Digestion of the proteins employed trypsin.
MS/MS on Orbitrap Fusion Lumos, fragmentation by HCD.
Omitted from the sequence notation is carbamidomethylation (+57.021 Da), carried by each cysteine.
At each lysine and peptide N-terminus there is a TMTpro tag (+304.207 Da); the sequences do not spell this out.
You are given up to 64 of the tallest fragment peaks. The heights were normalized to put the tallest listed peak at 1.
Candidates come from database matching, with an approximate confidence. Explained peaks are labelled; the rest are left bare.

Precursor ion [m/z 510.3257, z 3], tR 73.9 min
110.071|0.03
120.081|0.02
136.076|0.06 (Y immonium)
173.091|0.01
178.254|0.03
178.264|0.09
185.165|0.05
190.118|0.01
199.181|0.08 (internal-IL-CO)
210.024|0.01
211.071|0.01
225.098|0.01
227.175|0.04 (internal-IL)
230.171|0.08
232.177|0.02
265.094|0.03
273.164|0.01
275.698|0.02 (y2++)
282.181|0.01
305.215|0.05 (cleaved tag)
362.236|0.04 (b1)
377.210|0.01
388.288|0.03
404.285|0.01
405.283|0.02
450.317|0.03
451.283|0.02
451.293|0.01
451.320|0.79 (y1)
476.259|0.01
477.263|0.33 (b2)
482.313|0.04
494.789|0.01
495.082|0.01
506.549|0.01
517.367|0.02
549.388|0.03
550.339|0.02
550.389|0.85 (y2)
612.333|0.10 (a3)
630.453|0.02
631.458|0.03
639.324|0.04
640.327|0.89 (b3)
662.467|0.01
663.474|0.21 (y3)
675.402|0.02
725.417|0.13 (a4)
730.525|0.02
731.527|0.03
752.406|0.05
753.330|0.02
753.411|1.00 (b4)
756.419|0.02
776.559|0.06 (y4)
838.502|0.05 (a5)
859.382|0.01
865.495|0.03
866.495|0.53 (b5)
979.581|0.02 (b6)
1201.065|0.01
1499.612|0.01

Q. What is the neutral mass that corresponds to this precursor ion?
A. The calculation (m/z − 1.00728) × 3 returns 1527.955 Da.

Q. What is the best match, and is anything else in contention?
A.
1) GDYILIVK - confident

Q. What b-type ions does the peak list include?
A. b1, b2, b3, b4, b5 and b6.